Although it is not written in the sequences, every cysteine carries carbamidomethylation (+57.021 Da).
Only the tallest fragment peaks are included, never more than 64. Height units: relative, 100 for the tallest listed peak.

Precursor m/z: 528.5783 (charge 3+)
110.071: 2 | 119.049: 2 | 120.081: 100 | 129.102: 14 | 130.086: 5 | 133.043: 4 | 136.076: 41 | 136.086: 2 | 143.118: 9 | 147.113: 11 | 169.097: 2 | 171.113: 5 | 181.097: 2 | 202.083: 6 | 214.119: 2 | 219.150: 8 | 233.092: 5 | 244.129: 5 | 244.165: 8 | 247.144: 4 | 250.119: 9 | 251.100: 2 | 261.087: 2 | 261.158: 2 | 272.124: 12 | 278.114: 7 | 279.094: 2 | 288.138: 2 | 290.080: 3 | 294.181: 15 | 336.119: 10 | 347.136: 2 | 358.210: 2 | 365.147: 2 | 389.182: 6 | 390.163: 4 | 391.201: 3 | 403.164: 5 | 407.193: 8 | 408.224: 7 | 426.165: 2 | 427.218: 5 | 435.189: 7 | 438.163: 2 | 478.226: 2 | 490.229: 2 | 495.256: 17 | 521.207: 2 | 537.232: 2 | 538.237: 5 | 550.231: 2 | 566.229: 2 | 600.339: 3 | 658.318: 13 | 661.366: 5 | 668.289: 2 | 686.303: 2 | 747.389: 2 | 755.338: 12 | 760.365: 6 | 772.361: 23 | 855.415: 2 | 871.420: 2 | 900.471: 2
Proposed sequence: YDGVMFVNYSNFK (99%)
Modifications: none
Elemental formula: C74H102N16O21S
Calculated monoisotopic mass: 1582.7126 Da
Precursor mass error: +0.3 ppm
Matched intensity: 79%
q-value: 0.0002
Taxon: Helicobacter pylori
Precursor neutral mass: 1582.713 Da
Residues whose order the peaks leave open: Y1-D2
Peak labels:
110.071: 2 = ? | 119.049: 2 = ? | 120.081: 100 = imm F | 129.102: 14 = y1-H2O | 130.086: 5 = y1-NH3 | 133.043: 4 = ? | 136.076: 41 = imm Y | 136.086: 2 = ? | 143.118: 9 = ? | 147.113: 11 = y1 | 169.097: 2 = ? | 171.113: 5 = ? | 181.097: 2 = ? | 202.083: 6 = int. SN | 214.119: 2 = int. VN | 219.150: 8 = int. FV-CO | 233.092: 5 = ? | 244.129: 5 = ? | 244.165: 8 = ? | 247.144: 4 = int. FV | 250.119: 9 = int. NY-CO | 251.100: 2 = a2 | 261.087: 2 = b2-H2O | 261.158: 2 = ? | 272.124: 12 = int. DGV | 278.114: 7 = int. NY | 279.094: 2 = b2 | 288.138: 2 = int. GVM | 290.080: 3 = ? | 294.181: 15 = y2 | 336.119: 10 = b3 | 347.136: 2 = int. NYS-H2O | 358.210: 2 = ? | 365.147: 2 = int. NYS | 389.182: 6 = ? | 390.163: 4 = ? | 391.201: 3 = y3-NH3 | 403.164: 5 = int. DGVM | 407.193: 8 = a4 | 408.224: 7 = y3 | 426.165: 2 = ? | 427.218: 5 = y7-H2O++ | 435.189: 7 = b4 | 438.163: 2 = ? | 478.226: 2 = y4-NH3 | 490.229: 2 = ? | 495.256: 17 = y4 | 521.207: 2 = ? | 537.232: 2 = ? | 538.237: 5 = a5 | 550.231: 2 = ? | 566.229: 2 = b5 | 600.339: 3 = ? | 658.318: 13 = y5 | 661.366: 5 = ? | 668.289: 2 = ? | 686.303: 2 = ? | 747.389: 2 = ? | 755.338: 12 = y6-NH3 | 760.365: 6 = ? | 772.361: 23 = y6 | 855.415: 2 = ? | 871.420: 2 = y7 | 900.471: 2 = ?

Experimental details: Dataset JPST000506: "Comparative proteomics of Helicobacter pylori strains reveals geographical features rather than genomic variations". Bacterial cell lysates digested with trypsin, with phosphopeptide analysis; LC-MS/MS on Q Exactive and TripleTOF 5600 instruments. Conditions of this sample: organism: Helicobacter pylori. Proteins were digested with trypsin.